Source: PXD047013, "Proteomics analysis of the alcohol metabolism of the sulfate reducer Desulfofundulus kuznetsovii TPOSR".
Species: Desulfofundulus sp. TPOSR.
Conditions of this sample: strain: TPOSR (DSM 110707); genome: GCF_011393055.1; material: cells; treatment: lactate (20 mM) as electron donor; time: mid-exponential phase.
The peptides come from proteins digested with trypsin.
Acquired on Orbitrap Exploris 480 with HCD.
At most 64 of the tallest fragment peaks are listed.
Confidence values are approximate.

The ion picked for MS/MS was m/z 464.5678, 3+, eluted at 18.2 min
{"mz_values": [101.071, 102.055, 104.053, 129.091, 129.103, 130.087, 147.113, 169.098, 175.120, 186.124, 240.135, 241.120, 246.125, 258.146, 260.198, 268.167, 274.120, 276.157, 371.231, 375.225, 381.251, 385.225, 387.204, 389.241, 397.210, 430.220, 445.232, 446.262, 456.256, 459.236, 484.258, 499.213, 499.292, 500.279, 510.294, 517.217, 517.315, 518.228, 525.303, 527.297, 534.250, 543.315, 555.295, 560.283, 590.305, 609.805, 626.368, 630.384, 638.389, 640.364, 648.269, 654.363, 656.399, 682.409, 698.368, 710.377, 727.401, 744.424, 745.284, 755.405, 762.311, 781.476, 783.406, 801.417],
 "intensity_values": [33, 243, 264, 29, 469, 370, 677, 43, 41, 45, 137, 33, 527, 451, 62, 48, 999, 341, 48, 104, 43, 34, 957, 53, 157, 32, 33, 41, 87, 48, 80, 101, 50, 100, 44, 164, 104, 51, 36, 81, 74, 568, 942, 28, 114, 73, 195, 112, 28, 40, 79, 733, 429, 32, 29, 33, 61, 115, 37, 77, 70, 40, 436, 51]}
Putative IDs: {"KEDGSMNLQEIK": "99%"}
Calculated monoisotopic mass: 1390.6762 Da | Precursor mass error: +3.8 ppm | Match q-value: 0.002
What each peak is: 101.071 = Q immonium, 102.055 = E immonium, 104.053 = M immonium, 129.103 = y1-H2O, 130.087 = y1-NH3, 147.113 = y1, 240.135 = b2-H2O, 241.120 = b2-NH3, 258.146 = b2, 260.198 = y2, 371.231 = y3-H2O, 389.241 = y3, 499.213 = b5-H2O, 499.292 = y4-H2O, 630.384 = y5, 648.269 = b6, 727.401 = y6-NH3, 744.424 = y6, 745.284 = b7-NH3, 762.311 = b7